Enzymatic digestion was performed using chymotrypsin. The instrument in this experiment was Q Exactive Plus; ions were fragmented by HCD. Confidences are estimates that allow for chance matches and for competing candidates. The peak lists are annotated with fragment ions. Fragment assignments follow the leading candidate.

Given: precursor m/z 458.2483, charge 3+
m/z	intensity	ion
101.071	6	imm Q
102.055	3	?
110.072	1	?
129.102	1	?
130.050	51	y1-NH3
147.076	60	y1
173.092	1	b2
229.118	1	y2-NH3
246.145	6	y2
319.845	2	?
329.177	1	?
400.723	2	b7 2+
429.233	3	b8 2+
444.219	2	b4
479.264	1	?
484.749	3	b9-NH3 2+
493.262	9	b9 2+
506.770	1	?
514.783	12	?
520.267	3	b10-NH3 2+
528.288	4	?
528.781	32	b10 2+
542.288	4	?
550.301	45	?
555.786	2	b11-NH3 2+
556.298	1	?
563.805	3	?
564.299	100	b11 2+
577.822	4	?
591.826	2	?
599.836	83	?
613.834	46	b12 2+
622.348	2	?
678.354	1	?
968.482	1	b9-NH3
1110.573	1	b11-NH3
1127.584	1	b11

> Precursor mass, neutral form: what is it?
1371.723 Da, which is the difference m/z − 1.00728 multiplied by 3.

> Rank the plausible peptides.
TARDVTRGQAAVQ - 99%

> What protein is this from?
Carbonyl reductase [NADPH] 1 (CBR1, P16152), residues 36 to 48.

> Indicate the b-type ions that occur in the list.
b2, b4, b7, b8, b9, b10, b11 and b12.

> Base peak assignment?
The peak at m/z 564.299 is b11 2+: the first 11 residues (TARDVTRGQAA), charge 2+.

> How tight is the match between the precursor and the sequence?
Using the theoretical m/z of 458.2479, one obtains an error of +0.9 ppm.